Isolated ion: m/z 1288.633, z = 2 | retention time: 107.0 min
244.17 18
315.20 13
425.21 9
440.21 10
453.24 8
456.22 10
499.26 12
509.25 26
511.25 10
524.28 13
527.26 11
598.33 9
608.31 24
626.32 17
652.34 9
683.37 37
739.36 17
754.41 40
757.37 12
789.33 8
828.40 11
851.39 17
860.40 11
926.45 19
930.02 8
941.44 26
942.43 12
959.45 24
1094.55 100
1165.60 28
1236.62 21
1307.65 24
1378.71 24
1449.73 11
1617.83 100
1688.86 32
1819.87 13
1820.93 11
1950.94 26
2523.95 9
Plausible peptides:
* GLGGGGGAVMMAPAAAAAAPAGDAPAAEAPK	near certain
Modifications: none
Formula: C109H178N32O36S2
Calculated monoisotopic mass: 2575.2523 Da
Matched intensity: 83%
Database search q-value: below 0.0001
Protein match: Ribosomal protein l7/l12-like protein (LtaPh_1401400, A0A640KCL6)
Organism: Leishmania tarentolae
Neutral mass: 2575.251 Da
Fragment ions: 244.17 [y2+] | 315.20 [y3+] | 453.24 [int. PAAAAA] | 456.22 [b7+] | 499.26 [a8+] | 509.25 [b8-H2O+] | 527.26 [b8+] | 608.31 [b9-H2O+] | 626.32 [b9+] | 683.37 [y7+] | 739.36 [b10-H2O+] | 754.41 [y8+] | 757.37 [b10+] | 926.45 [y10+] | 941.44 [b12-H2O+] | 959.45 [b12+] | 1094.55 [y12+] | 1165.60 [y13+] | 1236.62 [y14+] | 1307.65 [y15+] | 1378.71 [y16+] | 1449.73 [y17+] | 1617.83 [y19+] | 1688.86 [y20+] | 1819.87 [y21+] | 1950.94 [y22+]

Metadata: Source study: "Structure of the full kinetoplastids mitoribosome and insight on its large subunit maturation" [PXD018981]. The study's record names Leishmania tarentolae and Trypanosoma cruzi cruzi. Enzyme: trypsin. For these measurements the instrument was Q Exactive.